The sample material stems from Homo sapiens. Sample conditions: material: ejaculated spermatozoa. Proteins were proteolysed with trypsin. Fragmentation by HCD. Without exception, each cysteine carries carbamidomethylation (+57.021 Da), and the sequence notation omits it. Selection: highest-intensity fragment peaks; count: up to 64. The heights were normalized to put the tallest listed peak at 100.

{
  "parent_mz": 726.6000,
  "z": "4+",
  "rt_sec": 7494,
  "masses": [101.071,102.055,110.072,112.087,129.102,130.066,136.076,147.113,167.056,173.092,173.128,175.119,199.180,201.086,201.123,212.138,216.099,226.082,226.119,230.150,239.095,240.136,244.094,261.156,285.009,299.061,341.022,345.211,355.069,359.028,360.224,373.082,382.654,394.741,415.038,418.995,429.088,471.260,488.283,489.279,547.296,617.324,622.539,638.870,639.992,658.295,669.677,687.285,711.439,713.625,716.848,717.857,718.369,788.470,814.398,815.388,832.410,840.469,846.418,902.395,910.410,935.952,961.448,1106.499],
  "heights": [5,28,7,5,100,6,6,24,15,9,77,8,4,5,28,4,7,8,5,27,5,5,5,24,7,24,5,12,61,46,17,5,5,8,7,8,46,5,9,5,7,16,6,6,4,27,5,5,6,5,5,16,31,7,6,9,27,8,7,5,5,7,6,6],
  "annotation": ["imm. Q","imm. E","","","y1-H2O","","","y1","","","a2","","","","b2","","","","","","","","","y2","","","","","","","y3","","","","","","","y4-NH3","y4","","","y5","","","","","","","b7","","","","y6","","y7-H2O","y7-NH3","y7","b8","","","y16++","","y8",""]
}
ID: SLTKPLAEN[Deamidated]EEGEKQSEAENTEQVNK
Reliability: toss-up
Not ruled out: SLTKPLAENEEGEKQSEAENTEQVNK at M+1, long shot; SLTKPLAENEEGEKQ[Deamidated]SEAENTEQVNK, long shot
Precursor neutral mass: 2902.371 Da